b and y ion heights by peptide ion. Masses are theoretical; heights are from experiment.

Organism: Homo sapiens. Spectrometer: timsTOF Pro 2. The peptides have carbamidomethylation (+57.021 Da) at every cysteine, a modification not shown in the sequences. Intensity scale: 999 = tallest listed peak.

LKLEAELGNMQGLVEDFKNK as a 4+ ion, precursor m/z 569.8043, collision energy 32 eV
389.251	244	y3
484.313	548	b4
484.774	639	b9++
525.285	256	y9++
536.319	999	y4
550.294	627	b10++
555.350	396	b5
589.314	737	y10++
614.324	707	b11++
651.346	335	y5
654.834	621	y11++
684.393	505	b6
740.367	713	y13++
780.389	573	y6
796.909	384	y14++
797.477	256	b7
854.498	183	b8
879.457	372	y7
968.541	146	b9
992.541	542	y8
1049.563	250	y9
1099.582	347	b10
1177.621	372	y10

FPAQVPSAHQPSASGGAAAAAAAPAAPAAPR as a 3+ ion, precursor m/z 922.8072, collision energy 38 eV
511.299	754	y5
750.426	858	y8
795.887	895	b17++
821.463	999	y9
852.445	735	y21++
866.924	735	b19++
892.500	547	y10
937.961	971	b21++
1008.998	961	b23++
1105.611	311	y13

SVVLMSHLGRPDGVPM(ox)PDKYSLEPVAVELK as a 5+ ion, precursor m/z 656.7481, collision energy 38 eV
260.197	377	y2
378.237	252	y7++
389.239	452	y3
399.260	237	b4
488.308	346	y4
542.816	27	y10++
559.345	474	y5
617.333	176	b6
658.413	589	y6
675.353	161	b13++
745.909	228	y13++
754.392	295	b7
755.466	999	y7
773.414	219	b15++
794.435	240	y14++
846.932	264	b16++
867.476	243	b8
884.509	477	y8
895.458	73	b17++
924.497	222	b9
952.971	228	b18++
994.524	30	y18++
997.593	270	y9
1017.019	243	b19++
1084.625	188	y10
1100.564	200	y20++
1142.067	428	b21++
1247.688	222	y11
1375.783	58	y12
1692.856	36	b16

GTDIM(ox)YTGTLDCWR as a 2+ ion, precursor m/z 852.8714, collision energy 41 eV
274.103	556	b3
361.198	244	y2
387.187	488	b4
521.229	647	y3
534.223	556	b5
636.256	829	y4
697.286	233	b6
749.340	397	y5
798.334	363	b7
850.388	335	y6
855.355	335	b8
907.409	545	y7
1008.457	999	y8
1069.487	244	b10
1171.520	244	y9
1318.555	312	y10

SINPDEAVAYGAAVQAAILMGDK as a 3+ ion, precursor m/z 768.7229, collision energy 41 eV
201.123	211	b2
315.166	125	b3
319.161	284	y3
450.202	167	y4
523.289	180	y10++
527.246	115	b5
563.286	639	y5
594.326	134	y12++
656.289	238	b6
676.370	194	y6
704.369	178	y14++
727.326	266	b7
747.407	519	y7
818.444	999	y8
826.394	213	b8
897.431	422	b9
946.503	968	y9
995.501	187	y20++
1045.571	350	y10
1052.523	196	y21++
1060.495	93	b10
1116.608	137	y11
1117.516	205	b11
1187.645	103	y12
1188.553	95	b12
1244.667	137	y13
1259.590	77	b13
1358.659	143	b14
1407.730	117	y14
1478.767	37	y15

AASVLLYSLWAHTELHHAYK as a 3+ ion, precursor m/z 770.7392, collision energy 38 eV
230.114	194	b3
329.182	143	b4
381.213	247	y3
442.266	172	b5
499.756	220	y8++
518.272	302	y4
555.350	210	b6
568.286	177	y9++
603.804	208	y10++
655.331	213	y5
696.844	150	y11++
753.386	194	y12++
768.415	94	y6
796.902	247	y13++
828.443	251	b15++
878.434	999	y14++
897.458	191	y7
918.529	22	b9
934.976	557	y15++
991.518	600	y16++
998.505	167	y8
1001.021	184	b18++
1041.052	404	y17++
1084.568	503	y18++
1135.564	70	y9
1206.601	165	y10
1505.765	53	y12

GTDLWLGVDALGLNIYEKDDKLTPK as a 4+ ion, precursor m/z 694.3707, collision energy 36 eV
274.103	236	b3
345.213	167	y3
387.187	241	b4
472.774	175	y8++
573.267	116	b5
586.392	249	y5
618.827	208	y10++
675.369	269	y11++
686.351	251	b6
701.419	90	y6
732.391	200	y12++
743.372	141	b7
788.933	206	y13++
816.446	222	y7
817.443	999	y14++
842.441	82	b8
873.985	202	y15++
909.504	257	y16++
944.541	188	y8
967.017	204	y17++
1016.552	116	y18++
1045.062	428	y19++
1073.584	75	y9
1101.604	185	y20++
1194.644	65	y21++
1198.610	126	b12
1236.647	124	y10
1349.731	118	y11
1463.774	88	y12